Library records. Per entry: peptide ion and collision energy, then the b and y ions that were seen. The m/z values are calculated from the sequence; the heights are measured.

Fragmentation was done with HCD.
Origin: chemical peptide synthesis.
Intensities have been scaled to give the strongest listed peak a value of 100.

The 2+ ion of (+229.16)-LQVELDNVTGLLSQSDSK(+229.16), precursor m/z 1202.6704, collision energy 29
Masse 343.25 Int. 27 <b1>
Masse 376.28 Int. 14 <y1>
Masse 463.31 Int. 100 <y2>
Masse 471.31 Int. 34 <b2>
Masse 570.38 Int. 30 <b3>
Masse 578.33 Int. 12 <y3>
Masse 665.37 Int. 24 <y4>
Masse 699.42 Int. 43 <b4>
Masse 793.43 Int. 14 <y5>
Masse 812.51 Int. 28 <b5>
Masse 880.46 Int. 49 <y6>
Masse 927.53 Int. 94 <b6>
Masse 993.54 Int. 34 <y7>
Masse 1031.55 Int. 2 <y17 2+>
Masse 1041.58 Int. 27 <b7>
Masse 1106.63 Int. 10 <y8>
Masse 1140.65 Int. 53 <b8>
Masse 1163.65 Int. 44 <y9>
Masse 1241.69 Int. 26 <b9>
Masse 1264.69 Int. 60 <y10>
Masse 1298.72 Int. 13 <b10>
Masse 1363.76 Int. 15 <y11>
Masse 1411.80 Int. 30 <b11>
Masse 1477.81 Int. 65 <y12>
Masse 1524.88 Int. 28 <b12>
Masse 1592.83 Int. 22 <y13>
Masse 1611.92 Int. 6 <b13>
Masse 1705.92 Int. 18 <y14>
Masse 1739.97 Int. 6 <b14>
Masse 1827.01 Int. 2 <b15>
Masse 1834.96 Int. 17 <y15>
Masse 1934.03 Int. 8 <y16>
Masse 1942.03 Int. 29 <b16>

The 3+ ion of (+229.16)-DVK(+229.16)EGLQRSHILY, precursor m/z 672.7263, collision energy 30
Masse 182.08 Int. 41 <y1>
Masse 295.17 Int. 41 <y2>
Masse 345.20 Int. 100 <b1>
Masse 401.27 Int. 18 <b3 2+>
Masse 444.27 Int. 18 <b2>
Masse 465.79 Int. 76 <b4 2+>
Masse 494.30 Int. 18 <b5 2+>
Masse 545.31 Int. 18 <y4>
Masse 550.84 Int. 29 <b6 2+>
Masse 614.87 Int. 18 <b7 2+>
Masse 692.92 Int. 29 <b8 2+>
Masse 736.44 Int. 12 <b9 2+>
Masse 786.96 Int. 12 <y11 2+>
Masse 788.44 Int. 12 <y6>
Masse 804.96 Int. 94 <b10 2+>
Masse 836.49 Int. 53 <y12 2+>
Masse 861.51 Int. 35 <b11 2+>
Masse 916.50 Int. 18 <y7>
Masse 1086.61 Int. 29 <y9>

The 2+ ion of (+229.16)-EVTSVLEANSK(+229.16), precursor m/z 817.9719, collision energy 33
Masse 359.21 Int. 100 <b1>
Masse 376.28 Int. 42 <y1>
Masse 458.28 Int. 71 <b2>
Masse 463.31 Int. 32 <y2>
Masse 559.33 Int. 53 <b3>
Masse 577.35 Int. 31 <y3>
Masse 646.36 Int. 53 <b4>
Masse 648.39 Int. 75 <y4>
Masse 745.43 Int. 62 <b5>
Masse 777.43 Int. 57 <y5>
Masse 858.51 Int. 58 <b6>
Masse 890.51 Int. 72 <y6>
Masse 987.56 Int. 47 <b7>
Masse 989.58 Int. 21 <y7>
Masse 1058.59 Int. 18 <b8>
Masse 1076.61 Int. 34 <y8>
Masse 1172.64 Int. 8 <b9>
Masse 1177.66 Int. 53 <y9>
Masse 1276.73 Int. 34 <y10>

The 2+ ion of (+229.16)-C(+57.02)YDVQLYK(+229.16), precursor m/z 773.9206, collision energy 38
Masse 376.28 Int. 45 <y1>
Masse 390.20 Int. 37 <b1>
Masse 539.34 Int. 40 <y2>
Masse 553.26 Int. 11 <b2>
Masse 652.42 Int. 27 <y3>
Masse 668.29 Int. 100 <b3>
Masse 767.36 Int. 28 <b4>
Masse 780.48 Int. 17 <y4>
Masse 879.55 Int. 23 <y5>
Masse 895.42 Int. 44 <b5>
Masse 994.58 Int. 8 <y6>
Masse 1008.50 Int. 19 <b6>
Masse 1157.64 Int. 6 <y7>
Masse 1171.57 Int. 8 <b7>

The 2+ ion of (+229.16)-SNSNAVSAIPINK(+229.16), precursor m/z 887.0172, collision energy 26
Masse 317.20 Int. 5 <b1>
Masse 376.28 Int. 23 <y1>
Masse 431.25 Int. 4 <b2>
Masse 490.32 Int. 10 <y2>
Masse 518.28 Int. 5 <b3>
Masse 628.38 Int. 4 <y10 2+>
Masse 632.32 Int. 8 <b4>
Masse 700.46 Int. 100 <y4>
Masse 703.36 Int. 14 <b5>
Masse 802.43 Int. 26 <b6>
Masse 813.54 Int. 9 <y5>
Masse 884.58 Int. 6 <y6>
Masse 889.46 Int. 13 <b7>
Masse 960.49 Int. 24 <b8>
Masse 971.61 Int. 24 <y7>
Masse 1070.68 Int. 10 <y8>
Masse 1073.58 Int. 64 <b9>
Masse 1141.71 Int. 3 <y9>
Masse 1255.76 Int. 4 <y10>
Masse 1283.72 Int. 5 <b11>
Masse 1397.76 Int. 4 <b12>
Masse 1456.83 Int. 4 <y12>

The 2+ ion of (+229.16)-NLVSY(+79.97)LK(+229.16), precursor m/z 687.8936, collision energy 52
Masse 344.21 Int. 100 <b1>
Masse 376.28 Int. 18 <y1>
Masse 457.30 Int. 37 <b2>
Masse 489.36 Int. 7 <y2>
Masse 556.37 Int. 15 <b3>
Masse 643.40 Int. 8 <b4>
Masse 819.42 Int. 2 <y4>

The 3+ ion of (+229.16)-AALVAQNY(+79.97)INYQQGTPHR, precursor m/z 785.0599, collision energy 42
Masse 175.12 Int. 44 <y1>
Masse 301.21 Int. 17 <b1>
Masse 312.18 Int. 4 <y2>
Masse 372.24 Int. 38 <b2>
Masse 409.23 Int. 34 <y3>
Masse 485.33 Int. 95 <b3>
Masse 510.28 Int. 5 <y4>
Masse 567.30 Int. 21 <y5>
Masse 584.40 Int. 100 <b4>
Masse 655.43 Int. 49 <b5>
Masse 695.36 Int. 13 <y6>
Masse 783.49 Int. 22 <b6>
Masse 823.42 Int. 9 <y7>
Masse 897.54 Int. 12 <b7>
Masse 986.48 Int. 10 <y8>
Masse 1100.52 Int. 17 <y9>
Masse 1140.57 Int. 4 <b8>
Masse 1213.61 Int. 6 <y10>

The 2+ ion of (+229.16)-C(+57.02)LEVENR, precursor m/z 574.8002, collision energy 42
Masse 175.12 Int. 86 <y1>
Masse 289.16 Int. 73 <y2>
Masse 390.20 Int. 48 <b1>
Masse 418.20 Int. 8 <y3>
Masse 503.28 Int. 40 <b2>
Masse 517.27 Int. 24 <y4>
Masse 632.33 Int. 100 <b3>
Masse 646.32 Int. 7 <y5>
Masse 731.40 Int. 40 <b4>
Masse 759.40 Int. 18 <y6>
Masse 860.44 Int. 19 <b5>